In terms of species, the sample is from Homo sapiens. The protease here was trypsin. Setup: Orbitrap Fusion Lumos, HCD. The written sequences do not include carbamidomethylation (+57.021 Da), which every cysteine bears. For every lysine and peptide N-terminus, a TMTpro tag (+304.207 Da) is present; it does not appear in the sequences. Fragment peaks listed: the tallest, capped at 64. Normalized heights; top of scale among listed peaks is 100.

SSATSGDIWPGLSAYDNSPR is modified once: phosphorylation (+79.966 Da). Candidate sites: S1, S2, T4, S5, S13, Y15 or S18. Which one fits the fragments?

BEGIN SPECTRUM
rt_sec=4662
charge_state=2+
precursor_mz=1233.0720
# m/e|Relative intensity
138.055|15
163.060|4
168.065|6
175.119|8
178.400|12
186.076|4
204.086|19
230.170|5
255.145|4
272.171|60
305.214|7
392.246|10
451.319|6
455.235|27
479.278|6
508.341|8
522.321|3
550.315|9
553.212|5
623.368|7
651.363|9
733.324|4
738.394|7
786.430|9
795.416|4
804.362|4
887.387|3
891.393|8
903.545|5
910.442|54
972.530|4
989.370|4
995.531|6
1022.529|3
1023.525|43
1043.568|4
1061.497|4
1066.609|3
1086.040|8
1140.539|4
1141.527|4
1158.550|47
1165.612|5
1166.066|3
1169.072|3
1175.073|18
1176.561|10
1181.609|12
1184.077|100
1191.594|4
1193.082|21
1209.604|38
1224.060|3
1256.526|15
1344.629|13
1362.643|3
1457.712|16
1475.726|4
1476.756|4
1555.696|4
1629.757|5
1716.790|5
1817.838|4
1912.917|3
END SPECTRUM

Result: site S18, SSATSGDIWPGLSAYDNS(ph)PR. When tested against y4 at 553.212 and b16 at 1912.917, the placement at S18 holds and the placement at Y15 does not. Evidence: y4 at 553.212 and b16 at 1912.917. Fits S18. Does not fit S13. The assignment to S18 agrees with b7 at 910.442, b8 at 1023.525 and b9 at 1209.604, while the assignment to S5 does not.

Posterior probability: 99%
Annotated peaks: 175.119 y1, 255.145 y2-NH3, 272.171 y2, 305.214 intact tag, 392.246 b1, 455.235 y4-H3PO4, 479.278 b2, 522.321 a3, 550.315 b3, 553.212 y4, 623.368 a4, 651.363 b4, 733.324 y6-H3PO4, 738.394 b5, 795.416 b6, 804.362 y7-H3PO4, 891.393 y8-H3PO4, 910.442 b7, 989.370 y8, 995.531 a8, 1023.525 b8, 1061.497 y10-H3PO4, 1158.550 y11-H3PO4, 1181.609 a9, 1184.077 parent-H3PO4++, 1191.594 b9-H2O, 1209.604 b9, 1224.060 parent-H2O++, 1256.526 y11, 1344.629 y12-H3PO4, 1457.712 y13-H3PO4, 1476.756 b12, 1555.696 y13, 1629.757 y15-H3PO4, 1716.790 y16-H3PO4, 1817.838 y17-H3PO4, 1912.917 b16